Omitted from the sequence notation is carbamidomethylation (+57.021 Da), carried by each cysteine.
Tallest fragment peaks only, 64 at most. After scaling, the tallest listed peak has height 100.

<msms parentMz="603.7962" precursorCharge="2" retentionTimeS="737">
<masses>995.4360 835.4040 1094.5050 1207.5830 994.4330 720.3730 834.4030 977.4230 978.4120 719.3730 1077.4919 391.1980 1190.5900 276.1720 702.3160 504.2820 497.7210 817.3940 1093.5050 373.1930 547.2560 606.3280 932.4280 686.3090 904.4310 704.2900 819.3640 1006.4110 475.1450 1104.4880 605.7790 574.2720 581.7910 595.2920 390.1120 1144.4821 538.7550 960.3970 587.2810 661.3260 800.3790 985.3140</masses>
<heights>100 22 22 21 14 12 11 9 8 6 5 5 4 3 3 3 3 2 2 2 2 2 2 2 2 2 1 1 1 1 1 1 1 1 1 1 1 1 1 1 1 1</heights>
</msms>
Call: IVCDNTLDTR
Confidence: 99%
Calculated mass: 1205.5710 Da
Precursor error: +5.6 ppm
Bonds covered: 7 of 9
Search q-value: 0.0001
Stretches of unproven order: N5-T6, T9-R10
Fragment assignments:
276.1720 y2
373.1930 b3
391.1980 y3
497.7210 y8 2+
504.2820 y4
547.2560 y9 2+
719.3730 y6
834.4030 y7
994.4330 y8
1093.5050 y9

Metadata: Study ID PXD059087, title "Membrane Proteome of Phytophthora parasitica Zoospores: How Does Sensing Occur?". The sample was taken from Phytophthora nicotianae. The protein sample was treated with trypsin for digestion. Spectra were acquired on timsTOF Pro.